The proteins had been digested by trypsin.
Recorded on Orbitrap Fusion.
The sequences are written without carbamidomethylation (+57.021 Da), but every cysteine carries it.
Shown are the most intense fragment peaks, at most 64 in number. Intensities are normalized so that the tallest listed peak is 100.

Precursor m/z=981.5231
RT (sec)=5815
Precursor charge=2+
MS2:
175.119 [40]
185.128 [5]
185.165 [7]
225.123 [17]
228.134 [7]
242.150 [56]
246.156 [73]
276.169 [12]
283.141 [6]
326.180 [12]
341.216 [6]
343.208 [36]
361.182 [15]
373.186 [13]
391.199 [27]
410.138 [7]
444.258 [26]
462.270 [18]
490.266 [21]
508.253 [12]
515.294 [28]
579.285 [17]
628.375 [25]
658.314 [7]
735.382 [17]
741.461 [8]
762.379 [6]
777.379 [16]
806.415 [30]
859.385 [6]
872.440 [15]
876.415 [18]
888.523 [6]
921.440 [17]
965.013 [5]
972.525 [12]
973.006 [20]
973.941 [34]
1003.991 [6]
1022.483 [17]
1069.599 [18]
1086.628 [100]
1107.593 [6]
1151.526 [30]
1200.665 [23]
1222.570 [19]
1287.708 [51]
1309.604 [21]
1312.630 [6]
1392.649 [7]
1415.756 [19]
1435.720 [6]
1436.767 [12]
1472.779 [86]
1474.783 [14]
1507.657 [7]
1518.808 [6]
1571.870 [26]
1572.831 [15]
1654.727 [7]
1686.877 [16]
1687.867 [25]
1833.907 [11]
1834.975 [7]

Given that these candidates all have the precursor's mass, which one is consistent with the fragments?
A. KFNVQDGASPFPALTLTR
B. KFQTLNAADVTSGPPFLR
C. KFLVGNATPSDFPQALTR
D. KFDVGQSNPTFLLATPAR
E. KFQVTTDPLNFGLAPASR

Option D: KFDVGQSNPTFLLATPAR.

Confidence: 99%
Identified fragments: 1086.628 (y10), 1472.779 (y14), 246.156 (y2), 1287.708 (y12), 175.119 (y1), 343.208 (y3), 515.294 (y5), 391.199 (b3), 444.258 (y4), 1571.870 (y15), 1687.867 (y16 13C), 628.375 (y6), 1200.665 (y11), 490.266 (b4), 973.006 (precursor-NH3++), 1415.756 (y13), 876.415 (b8), 1069.599 (y10-NH3), 462.270 (a4), 1686.877 (y16), 373.186 (b3-H2O), 326.180 (y3-NH3), 972.525 (precursor-H2O++), 276.169 (b2), 741.461 (y7), 658.314 (b6-NH3), 1518.808 (b14), 762.379 (b7), 888.523 (y8), 859.385 (b8-NH3), 185.128 (internal LA)